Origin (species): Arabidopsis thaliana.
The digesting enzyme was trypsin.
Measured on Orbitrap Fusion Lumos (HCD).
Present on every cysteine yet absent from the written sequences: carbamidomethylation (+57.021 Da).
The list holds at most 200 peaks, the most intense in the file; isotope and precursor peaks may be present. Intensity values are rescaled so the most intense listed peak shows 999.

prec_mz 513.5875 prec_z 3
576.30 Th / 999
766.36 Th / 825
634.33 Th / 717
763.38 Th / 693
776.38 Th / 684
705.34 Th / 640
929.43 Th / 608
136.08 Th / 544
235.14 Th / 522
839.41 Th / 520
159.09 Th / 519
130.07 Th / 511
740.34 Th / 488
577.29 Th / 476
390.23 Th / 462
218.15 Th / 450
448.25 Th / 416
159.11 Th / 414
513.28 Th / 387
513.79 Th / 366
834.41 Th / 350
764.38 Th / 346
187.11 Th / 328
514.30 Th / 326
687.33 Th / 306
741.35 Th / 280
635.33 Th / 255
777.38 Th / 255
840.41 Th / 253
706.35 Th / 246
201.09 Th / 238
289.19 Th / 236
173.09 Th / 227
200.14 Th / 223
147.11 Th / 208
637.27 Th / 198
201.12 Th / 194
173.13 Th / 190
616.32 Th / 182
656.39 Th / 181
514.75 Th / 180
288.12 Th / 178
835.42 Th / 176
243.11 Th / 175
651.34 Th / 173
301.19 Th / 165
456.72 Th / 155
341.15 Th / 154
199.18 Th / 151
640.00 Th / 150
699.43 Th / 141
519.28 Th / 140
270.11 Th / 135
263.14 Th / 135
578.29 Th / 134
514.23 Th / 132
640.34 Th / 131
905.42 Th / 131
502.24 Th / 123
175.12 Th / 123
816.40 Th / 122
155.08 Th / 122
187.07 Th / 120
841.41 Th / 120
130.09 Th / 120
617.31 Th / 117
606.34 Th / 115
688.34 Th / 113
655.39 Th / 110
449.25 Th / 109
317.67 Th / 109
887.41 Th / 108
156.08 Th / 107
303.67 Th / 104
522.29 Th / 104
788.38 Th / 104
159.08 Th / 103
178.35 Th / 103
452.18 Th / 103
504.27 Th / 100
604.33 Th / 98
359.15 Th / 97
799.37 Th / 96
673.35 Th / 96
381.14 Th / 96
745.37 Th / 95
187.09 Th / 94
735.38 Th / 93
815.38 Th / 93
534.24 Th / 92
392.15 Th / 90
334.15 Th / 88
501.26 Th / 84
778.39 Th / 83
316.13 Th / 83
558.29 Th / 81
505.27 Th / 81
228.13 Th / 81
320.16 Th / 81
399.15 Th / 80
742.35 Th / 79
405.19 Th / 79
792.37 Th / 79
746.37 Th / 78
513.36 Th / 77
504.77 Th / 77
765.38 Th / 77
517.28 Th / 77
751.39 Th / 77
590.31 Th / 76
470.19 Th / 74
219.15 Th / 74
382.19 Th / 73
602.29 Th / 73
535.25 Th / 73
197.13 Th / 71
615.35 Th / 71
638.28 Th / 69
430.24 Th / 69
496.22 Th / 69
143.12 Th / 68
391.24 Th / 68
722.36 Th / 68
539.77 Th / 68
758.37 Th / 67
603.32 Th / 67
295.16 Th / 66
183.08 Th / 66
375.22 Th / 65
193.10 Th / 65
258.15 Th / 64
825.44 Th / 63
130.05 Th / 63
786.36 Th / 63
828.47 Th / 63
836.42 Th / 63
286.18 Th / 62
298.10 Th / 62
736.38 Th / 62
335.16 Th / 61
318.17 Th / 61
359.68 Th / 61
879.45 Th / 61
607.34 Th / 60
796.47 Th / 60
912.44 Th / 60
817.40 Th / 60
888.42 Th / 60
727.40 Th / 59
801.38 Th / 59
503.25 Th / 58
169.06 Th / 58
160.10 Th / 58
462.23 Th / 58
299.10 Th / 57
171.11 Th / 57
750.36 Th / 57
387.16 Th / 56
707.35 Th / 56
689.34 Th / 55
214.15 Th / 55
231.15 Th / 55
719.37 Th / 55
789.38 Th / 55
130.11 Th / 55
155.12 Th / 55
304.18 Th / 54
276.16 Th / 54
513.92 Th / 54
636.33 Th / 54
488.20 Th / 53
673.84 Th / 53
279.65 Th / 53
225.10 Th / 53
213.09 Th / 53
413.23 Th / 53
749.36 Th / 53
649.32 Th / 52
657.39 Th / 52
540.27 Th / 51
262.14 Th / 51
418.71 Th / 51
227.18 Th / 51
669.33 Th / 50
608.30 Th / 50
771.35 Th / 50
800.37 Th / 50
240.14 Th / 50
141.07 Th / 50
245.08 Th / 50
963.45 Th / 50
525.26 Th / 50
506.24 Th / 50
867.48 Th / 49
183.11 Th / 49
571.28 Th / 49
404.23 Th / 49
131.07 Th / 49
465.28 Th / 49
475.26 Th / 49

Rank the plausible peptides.
KTAFWEAEGETAKA - 99%

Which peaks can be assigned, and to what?
y(2) at 218.15 | y(3) at 289.19 | y(4) at 390.23 | y(5) at 519.28 | y(6) at 576.30 | y(7) at 705.34 | y(8) at 776.38 | y(9) at 905.42 | b(3) at 301.19 | b(4) at 448.25 | b(5) at 634.33 | b(5)++ at 317.67 | b(6) at 763.38 | b(6)++ at 382.19 | b(7) at 834.41 | b(8) at 963.45 | y(2)-H2O at 200.14 | y(2)-NH3 at 201.12 | y(4)-NH3++ at 187.11 | y(5)-H2O at 501.26 | y(6)-H2O at 558.29 | y(6)-H2O++ at 279.65 | y(7)-H2O at 687.33 | y(8)-H2O at 758.37 | y(9)-H2O at 887.41 | b(4)-H2O at 430.24 | b(5)-NH3 at 617.31 | b(6)-H2O at 745.37 | b(7)-H2O at 816.40 | a(5) at 606.34 | a(6) at 735.38 | internal-TA-H2O at 155.08 | internal-EG-CO at 159.08 | internal-EG-H2O at 169.06 | internal-TA at 173.09 | internal-EA-H2O at 183.08 | internal-EG at 187.07 | internal-EA at 201.09 | internal-GET-H2O at 270.11 | internal-GET at 288.12 | internal-TAF at 320.16 | internal-FW at 334.15 | internal-GETA at 359.15 | internal-WEA at 387.16 | internal-AFW at 405.19 | internal-TAFW at 506.24 | internal-AFWE at 534.24 | W immonium at 159.09 | W immonium isotope at 160.10 | y(2) isotope at 219.15 | b(5)++ isotope at 318.17 | y(4) isotope at 391.24 | b(4) isotope at 449.25 | a(5) isotope at 607.34 | b(5) isotope at 635.33 | b(5) 2nd isotope at 636.33 | y(7)-H2O isotope at 688.34 | y(7)-H2O 2nd isotope at 689.34 | y(7) isotope at 706.35 | y(7) 2nd isotope at 707.35 | a(6) isotope at 736.38 | b(6) isotope at 764.38 | b(6) 2nd isotope at 765.38 | y(8) isotope at 777.38 | y(8) 2nd isotope at 778.39 | b(7)-H2O isotope at 817.40 | b(7) isotope at 835.42 | b(7) 2nd isotope at 836.42

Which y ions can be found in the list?
y2, y3, y4, y5, y6, y7, y8 and y9.

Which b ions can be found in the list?
b3, b4, b5, b6, b7 and b8.

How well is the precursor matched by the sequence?
Compared with the calculated m/z (513.5877), the error amounts to -0.4 ppm.